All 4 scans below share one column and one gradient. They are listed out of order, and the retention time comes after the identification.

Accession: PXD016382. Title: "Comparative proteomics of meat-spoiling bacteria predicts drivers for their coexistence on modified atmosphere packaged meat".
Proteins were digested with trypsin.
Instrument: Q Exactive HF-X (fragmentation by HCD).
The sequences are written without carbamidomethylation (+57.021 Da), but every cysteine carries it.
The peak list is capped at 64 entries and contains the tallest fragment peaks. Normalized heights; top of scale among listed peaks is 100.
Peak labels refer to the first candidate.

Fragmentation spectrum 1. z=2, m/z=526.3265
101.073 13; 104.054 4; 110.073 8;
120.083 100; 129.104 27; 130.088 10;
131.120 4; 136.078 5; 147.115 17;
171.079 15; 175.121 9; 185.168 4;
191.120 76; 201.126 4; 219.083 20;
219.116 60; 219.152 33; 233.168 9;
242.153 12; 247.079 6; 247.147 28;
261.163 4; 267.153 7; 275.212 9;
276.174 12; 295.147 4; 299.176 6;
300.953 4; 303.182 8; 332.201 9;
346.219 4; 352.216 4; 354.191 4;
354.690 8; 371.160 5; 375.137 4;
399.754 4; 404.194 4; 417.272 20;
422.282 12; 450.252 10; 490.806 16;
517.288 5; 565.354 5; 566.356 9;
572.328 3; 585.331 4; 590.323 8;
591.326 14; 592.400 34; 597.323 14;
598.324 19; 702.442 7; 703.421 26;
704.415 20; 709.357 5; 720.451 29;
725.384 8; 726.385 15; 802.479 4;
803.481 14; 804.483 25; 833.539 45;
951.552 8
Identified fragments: Q immonium (101.07), F immonium (120.08), y1-H2O (129.10), y1-NH3 (130.09), y1 (147.12), a2 (191.12), b2 (219.12), int(FL-CO) (233.17), int(LQ) (242.15), int(FL) (261.16), y2 (275.21), int(FK) (276.17), int(LQG) (299.18), b3 (332.20), y6-NH3^2+ (352.22), y7^2+ (417.27), y3 (422.28), y8^2+ (490.81), b5 (517.29), y6-NH3 (703.42), y6 (720.45), y7 (833.54)
Plausible peptides:
1) AFLQGIFKK	0.99
Retention time: 47.8 min

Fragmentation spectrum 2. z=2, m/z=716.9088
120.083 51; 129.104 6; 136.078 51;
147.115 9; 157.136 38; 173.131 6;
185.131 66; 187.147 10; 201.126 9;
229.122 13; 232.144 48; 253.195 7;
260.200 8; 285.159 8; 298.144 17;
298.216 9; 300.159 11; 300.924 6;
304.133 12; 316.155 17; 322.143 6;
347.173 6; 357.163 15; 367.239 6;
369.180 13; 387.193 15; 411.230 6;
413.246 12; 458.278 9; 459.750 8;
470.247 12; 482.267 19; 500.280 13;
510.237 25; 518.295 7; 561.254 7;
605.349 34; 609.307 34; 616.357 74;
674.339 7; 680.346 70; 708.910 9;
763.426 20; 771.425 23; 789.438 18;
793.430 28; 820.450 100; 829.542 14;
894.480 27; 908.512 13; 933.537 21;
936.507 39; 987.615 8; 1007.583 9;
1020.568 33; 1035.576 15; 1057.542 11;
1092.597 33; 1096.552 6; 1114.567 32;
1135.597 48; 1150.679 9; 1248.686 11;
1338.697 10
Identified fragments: F immonium (120.08), y1-H2O (129.10), y1 (147.12), a2 (157.14), b2 (185.13), y2 (260.20), int(IDS-H2O) (298.14), b3 (298.22), int(AID) (300.16), int(IDS) (316.16), int(PCV) (357.16), int(AIDS) (387.19), b4 (413.25), int(PCVL) (470.25), b5-H2O (482.27), b5 (500.28), y5 (616.36), y6 (763.43), y7 (820.45), y8 (933.54), y9 (1020.57), y10 (1135.60), y11 (1248.69)
Plausible peptides:
1) LAIDSIGFPCVLK	0.99
Likely interfering peptide: RSTIFPSFVGYTIAVYDGR [z=3] - y2 (232.14), y3 (347.17), b4 (458.28), y4 (510.24), b5 (605.35), y5 (609.31), y6 (680.35), b7 (789.44), y7 (793.43), y8 (894.48), b8 (936.51), b9 (1035.58), y9 (1057.54), b10 (1092.60), y10 (1114.57)
Retention time: 59.8 min

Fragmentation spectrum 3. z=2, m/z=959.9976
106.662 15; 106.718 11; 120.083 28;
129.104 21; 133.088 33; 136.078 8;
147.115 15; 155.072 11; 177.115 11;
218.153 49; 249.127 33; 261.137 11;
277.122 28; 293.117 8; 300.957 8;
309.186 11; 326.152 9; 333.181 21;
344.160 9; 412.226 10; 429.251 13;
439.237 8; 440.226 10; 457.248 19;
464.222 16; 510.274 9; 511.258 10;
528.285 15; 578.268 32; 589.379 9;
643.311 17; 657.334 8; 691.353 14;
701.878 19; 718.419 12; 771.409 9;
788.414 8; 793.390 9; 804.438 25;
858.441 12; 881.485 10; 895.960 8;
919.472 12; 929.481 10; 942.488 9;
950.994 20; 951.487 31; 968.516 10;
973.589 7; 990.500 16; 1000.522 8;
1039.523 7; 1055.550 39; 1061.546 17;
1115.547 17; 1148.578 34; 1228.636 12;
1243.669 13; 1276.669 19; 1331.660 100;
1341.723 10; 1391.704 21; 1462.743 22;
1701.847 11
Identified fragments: y1-H2O (129.10), y1 (147.12), y2 (218.15), b4-H2O (326.15), y3 (333.18), b4 (344.16), a5 (429.25), b5-H2O (439.24), b5-NH3 (440.23), b5 (457.25), y4 (464.22), b6-H2O (510.27), b6-NH3 (511.26), b6 (528.29), y5 (578.27), b7 (643.31), y6 (691.35), b8 (771.41), y15^2+ (788.41), y7 (804.44), b9 (858.44), y17^2+ (895.96), y8 (919.47), b10 (929.48), precursor-H2O^2+ (950.99), precursor-NH3^2+ (951.49), y9 (990.50), b11 (1000.52), y10 (1061.55), b12 (1115.55), y11 (1148.58), b13 (1228.64), y12 (1276.67), b14 (1341.72), y13 (1391.70), y14 (1462.74), b17 (1701.85)
Plausible peptides:
1) AGTNLADKSAADLLNMDAK	0.99
Retention time: 48.5 min

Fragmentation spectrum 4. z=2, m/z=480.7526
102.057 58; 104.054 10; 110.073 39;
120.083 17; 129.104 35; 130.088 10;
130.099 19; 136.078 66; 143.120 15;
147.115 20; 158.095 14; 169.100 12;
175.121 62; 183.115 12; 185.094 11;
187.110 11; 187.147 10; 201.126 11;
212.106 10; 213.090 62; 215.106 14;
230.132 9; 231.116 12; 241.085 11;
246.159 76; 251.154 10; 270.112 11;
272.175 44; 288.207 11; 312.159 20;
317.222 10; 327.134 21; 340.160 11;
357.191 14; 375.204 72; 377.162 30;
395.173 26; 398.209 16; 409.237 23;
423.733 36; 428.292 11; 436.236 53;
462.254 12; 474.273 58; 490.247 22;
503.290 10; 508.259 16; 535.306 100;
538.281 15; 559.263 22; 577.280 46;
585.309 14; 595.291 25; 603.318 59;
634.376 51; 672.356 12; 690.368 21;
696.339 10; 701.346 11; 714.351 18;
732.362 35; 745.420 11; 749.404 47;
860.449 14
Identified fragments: F immonium (120.08), y1-NH3 (158.10), y1 (175.12), b3 (212.11), int(GPD) (270.11), int(PDV) (312.16), b4 (327.13), y6^2+ (375.20), y7^2+ (423.73), y3 (436.24), y4 (535.31), y5 (634.38), y6 (749.40)
Plausible peptides:
1) GGPDVVFNR	0.90
Likely interfering peptide: EQHLSIEEVEAR [z=3] - y2 (246.16), b3 (395.17), y4 (474.27), b4 (508.26), b5 (595.29), y5 (603.32), y6 (732.36)
Retention time: 38.0 min